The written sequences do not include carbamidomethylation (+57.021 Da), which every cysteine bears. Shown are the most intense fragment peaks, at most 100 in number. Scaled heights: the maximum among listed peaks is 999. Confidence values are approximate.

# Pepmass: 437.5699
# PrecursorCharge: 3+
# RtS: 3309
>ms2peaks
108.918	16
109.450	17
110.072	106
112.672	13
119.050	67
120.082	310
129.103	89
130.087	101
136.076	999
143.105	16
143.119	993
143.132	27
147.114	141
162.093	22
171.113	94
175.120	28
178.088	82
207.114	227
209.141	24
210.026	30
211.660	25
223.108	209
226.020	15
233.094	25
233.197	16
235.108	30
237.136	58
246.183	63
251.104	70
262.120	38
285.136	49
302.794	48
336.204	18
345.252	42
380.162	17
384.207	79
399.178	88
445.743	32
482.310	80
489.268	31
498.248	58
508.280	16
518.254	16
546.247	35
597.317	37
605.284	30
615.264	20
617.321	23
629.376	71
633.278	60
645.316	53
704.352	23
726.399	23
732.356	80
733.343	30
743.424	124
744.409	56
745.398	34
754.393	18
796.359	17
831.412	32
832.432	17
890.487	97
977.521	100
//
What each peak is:
  147.11 y(1)
  246.18 y(2)
  345.25 y(3)
  482.31 y(4)
  629.38 y(5)
  743.42 y(6)
  890.49 y(7)
  445.74 y(7)++
  977.52 y(8)
  489.27 y(8)++
  171.11 b(2)
  129.10 y(1)-H2O
  130.09 y(1)-NH3
  726.40 y(6)-NH3
  143.12 a(2)
  207.11 internal SF-CO
  209.14 internal HV-CO
  223.11 internal YS-CO
  233.09 internal YS-H2O
  235.11 internal SF
  237.14 internal HV
  251.10 internal YS
  262.12 internal FN
  285.14 internal FH
  336.20 internal HVV
  384.21 internal FHV
  399.18 internal NFH
  498.25 internal NFHV
  546.25 internal FNFH
  110.07 Imm-H
  120.08 Imm-F
  136.08 Imm-Y
Peptide call: GIYSFNFHVVK
Probability: 99%
PTMs: none
Molecular formula: C64H91N15O15
Intensity explained: 82%
Backbone bonds with an ion: 9 of 10
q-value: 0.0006
Measured neutral mass: 1309.688 Da

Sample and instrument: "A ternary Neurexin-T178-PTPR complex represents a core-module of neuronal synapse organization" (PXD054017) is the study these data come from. The study's record names Mus musculus and Rattus norvegicus. The digest was prepared with trypsin. Fragmentation method: HCD.